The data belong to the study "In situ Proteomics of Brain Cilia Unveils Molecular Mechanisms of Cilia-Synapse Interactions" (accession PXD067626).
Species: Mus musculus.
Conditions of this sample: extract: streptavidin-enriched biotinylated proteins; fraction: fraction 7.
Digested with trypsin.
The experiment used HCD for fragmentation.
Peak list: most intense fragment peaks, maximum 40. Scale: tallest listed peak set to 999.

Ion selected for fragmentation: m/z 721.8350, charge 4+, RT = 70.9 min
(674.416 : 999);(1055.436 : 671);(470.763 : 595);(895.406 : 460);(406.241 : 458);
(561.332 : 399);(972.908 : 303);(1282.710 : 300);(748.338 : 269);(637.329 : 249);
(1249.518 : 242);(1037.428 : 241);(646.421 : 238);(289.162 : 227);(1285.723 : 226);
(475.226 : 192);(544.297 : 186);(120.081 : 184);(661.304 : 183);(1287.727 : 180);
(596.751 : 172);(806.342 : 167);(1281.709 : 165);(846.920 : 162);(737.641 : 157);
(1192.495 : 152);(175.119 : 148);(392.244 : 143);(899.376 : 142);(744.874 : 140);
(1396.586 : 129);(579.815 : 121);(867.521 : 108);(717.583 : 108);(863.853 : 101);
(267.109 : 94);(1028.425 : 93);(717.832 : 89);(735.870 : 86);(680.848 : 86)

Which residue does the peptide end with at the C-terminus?
Arginine, R.

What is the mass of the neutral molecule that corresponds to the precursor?
In daltons, 2883.311, from (m/z − 1.00728) × 4.

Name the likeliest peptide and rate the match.
[TMTpro]-AAGGLHEFADSQFGHC[Carbamidomethyl]FSWGENR
Posterior probability: 99%

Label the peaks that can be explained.
120.081	imm F
175.119	y1
267.109	HE internal
289.162	y2
406.241	b6++
470.763	b7++
475.226	y4
544.297	b8++
561.332	b4
579.815	b9++
596.751	y9++
637.329	b10++
646.421	a5
661.304	y5
674.416	b5
680.848	b11++
717.583	parent-NH3++++
717.832	parent-NH3++++ iso1
735.870	b12-H2O++
737.641	y18+++
744.874	b12++
748.338	y6
806.342	y13++
846.920	b14++
863.853	y14++
895.406	y7
899.376	y15++
972.908	y16++
1028.425	y17-H2O++
1037.428	y17++
1055.436	y8
1192.495	y9
1249.518	y10
1396.586	y11

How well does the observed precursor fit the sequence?
With a calculated m/z of 721.8350, the error comes to 0.0 ppm.

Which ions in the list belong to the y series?
y1, y2, y4, y5, y6, y7, y8, y9, y10, y11, y13, y14, y15, y16, y17 and y18.

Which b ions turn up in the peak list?
b4, b5, b6, b7, b8, b9, b10, b11, b12 and b14.